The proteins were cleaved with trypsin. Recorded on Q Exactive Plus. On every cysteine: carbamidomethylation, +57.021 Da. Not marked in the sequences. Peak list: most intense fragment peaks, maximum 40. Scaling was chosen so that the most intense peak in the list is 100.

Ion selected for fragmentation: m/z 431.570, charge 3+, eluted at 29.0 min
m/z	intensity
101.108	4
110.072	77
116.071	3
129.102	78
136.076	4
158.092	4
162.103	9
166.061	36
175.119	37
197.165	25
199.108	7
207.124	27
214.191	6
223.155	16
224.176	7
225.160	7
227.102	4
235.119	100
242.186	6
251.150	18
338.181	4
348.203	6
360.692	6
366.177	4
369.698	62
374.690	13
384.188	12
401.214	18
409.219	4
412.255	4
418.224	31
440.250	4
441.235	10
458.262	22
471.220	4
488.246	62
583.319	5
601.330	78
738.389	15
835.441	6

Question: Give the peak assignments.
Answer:
- 101.108: a1
- 110.072: imm(H)
- 158.092: y1-17
- 175.119: y1
- 199.108: int PE-28
- 207.124: int PH-28
- 214.191: a2
- 223.155: int HL-28
- 224.176: b2-18
- 225.160: b2-17
- 227.102: int PE
- 235.119: int PH
- 242.186: b2
- 251.150: int HL
- 338.181: b6-17^2
- 348.203: int PHL
- 360.692: y6-18^2
- 369.698: y6^2
- 384.188: y3-17
- 401.214: y3
- 409.219: y7-18^2
- 418.224: y7^2
- 440.250: b4-18
- 441.235: b4-17
- 458.262: b4
- 471.220: y4-17
- 488.246: y4
- 583.319: y5-18
- 601.330: y5
- 738.389: y6
- 835.441: y7

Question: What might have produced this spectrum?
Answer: KITDPHLSPER - 0.99

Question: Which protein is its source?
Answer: Inactive ribonuclease-like protein 9 (JEQ12_017984, A0A836D054), residues 318 to 328.